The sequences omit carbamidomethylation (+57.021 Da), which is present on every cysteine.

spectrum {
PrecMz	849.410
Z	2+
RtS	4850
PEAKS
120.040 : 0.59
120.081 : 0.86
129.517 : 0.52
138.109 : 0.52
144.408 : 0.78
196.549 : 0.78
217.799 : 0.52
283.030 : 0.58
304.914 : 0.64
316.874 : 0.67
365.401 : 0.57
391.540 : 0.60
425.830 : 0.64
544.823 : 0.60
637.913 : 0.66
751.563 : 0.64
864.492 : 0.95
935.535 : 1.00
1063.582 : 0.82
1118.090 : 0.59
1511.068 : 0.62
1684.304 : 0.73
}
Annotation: 864.492 (y7), 935.535 (y8), 1063.582 (y9)
What it could be: {"EQM(+15.99)TEQAYVNVLTR": "weak, 60%"}
Neutral mass: 1696.805 Da

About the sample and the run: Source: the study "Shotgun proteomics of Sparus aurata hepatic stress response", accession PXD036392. The sample originates from Sparus aurata. Digestion protease: trypsin. Mass spectrometer: Q Exactive.